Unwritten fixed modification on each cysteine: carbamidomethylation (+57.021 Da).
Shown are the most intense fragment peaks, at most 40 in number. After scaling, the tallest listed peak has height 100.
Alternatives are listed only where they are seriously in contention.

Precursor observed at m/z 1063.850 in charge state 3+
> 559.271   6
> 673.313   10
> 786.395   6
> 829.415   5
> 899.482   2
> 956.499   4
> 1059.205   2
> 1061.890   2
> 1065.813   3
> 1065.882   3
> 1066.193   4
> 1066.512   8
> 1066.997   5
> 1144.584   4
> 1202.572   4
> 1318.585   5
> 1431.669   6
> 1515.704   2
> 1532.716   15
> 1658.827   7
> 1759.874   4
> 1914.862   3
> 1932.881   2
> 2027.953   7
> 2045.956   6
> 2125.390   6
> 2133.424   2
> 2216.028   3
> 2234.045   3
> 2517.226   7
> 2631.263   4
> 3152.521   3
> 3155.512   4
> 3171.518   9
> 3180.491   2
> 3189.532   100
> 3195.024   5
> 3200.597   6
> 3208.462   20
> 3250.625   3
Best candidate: SHGAVLWM[Oxidation]EYQLTPDSTISTGLINPAEDK
Posterior probability: 90%
Modified residues: oxidation on M8 | Calculated mass: 3188.5336 Da | Intensity explained: 68% | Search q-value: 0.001 | From protein: Protein arginine N-methyltransferase 7 (Prmt7, Q922X9) | Location: 608-636 | Taxon: Mus musculus | Precursor neutral mass: 3188.528 Da | Stretches of unproven order: S1-Q11, P14-T17, P25-K29
Marked peaks: 559.271: y5; 673.313: y6; 786.395: y7; 899.482: y8; 956.499: y9; 1144.584: y11; 829.415: y16^2; 1318.585: b11; 1431.669: b12; 1532.716: b13; 1932.881: b17; 2045.956: b18; 1066.997: b19^2; 2234.045: b20; 1202.572: b22^2; 2517.226: b23; 2631.263: b24; 1914.862: b17-H2O; 2027.953: b18-H2O; 2216.028: b20-H2O; 3189.532: p

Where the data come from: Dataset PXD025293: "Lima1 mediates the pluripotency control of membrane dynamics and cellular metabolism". Sample: Mus musculus. Experimental condition: treatment: proximity-dependent biotinylation of Lima1 interactors; extract: anti-biotin antibody enrichment of biotinylated peptides. Peptides were produced with trypsin as the protease. Instrument = timsTOF Pro. Note that fragments of known charge are reported as if singly charged.